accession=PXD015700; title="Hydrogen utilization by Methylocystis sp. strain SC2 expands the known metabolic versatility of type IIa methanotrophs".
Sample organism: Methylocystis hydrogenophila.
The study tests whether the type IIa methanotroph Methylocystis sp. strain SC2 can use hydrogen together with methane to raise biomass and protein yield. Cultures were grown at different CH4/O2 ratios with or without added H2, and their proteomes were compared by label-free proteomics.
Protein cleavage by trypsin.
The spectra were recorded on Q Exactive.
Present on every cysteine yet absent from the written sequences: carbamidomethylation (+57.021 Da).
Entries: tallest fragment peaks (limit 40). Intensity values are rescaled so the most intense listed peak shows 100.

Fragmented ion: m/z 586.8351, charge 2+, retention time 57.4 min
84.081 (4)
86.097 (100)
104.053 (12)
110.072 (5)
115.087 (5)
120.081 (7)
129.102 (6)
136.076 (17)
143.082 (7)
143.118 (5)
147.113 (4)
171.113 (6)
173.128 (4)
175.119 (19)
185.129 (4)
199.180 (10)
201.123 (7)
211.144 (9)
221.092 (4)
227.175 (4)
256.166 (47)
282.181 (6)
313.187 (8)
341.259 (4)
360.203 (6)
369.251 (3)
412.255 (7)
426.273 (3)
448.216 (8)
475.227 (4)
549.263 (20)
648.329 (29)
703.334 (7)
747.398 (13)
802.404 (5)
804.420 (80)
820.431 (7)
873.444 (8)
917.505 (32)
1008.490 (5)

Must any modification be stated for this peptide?
No, none to report.

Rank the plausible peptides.
AAIIGVVTASDR (secure, 99%)

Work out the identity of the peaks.
86.097: imm(L/I), 804.420: y8, 256.166: b3, 917.505: y9, 648.329: y6, 549.263: y5, 175.119: y1, 747.398: y7, 199.180: int II-CO, 448.216: y4, 201.123: int VT, 143.082: b2, 171.113: int IG, 143.118: int IG-CO, 115.087: a2, 227.175: int II, 185.129: int AI, 173.128: int VT-CO, 369.251: b4, 426.273: b5

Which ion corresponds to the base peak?
mz=86.097; ion=imm(L/I); description=the immonium ion of leucine or isoleucine

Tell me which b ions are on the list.
b2, b3, b4 and b5.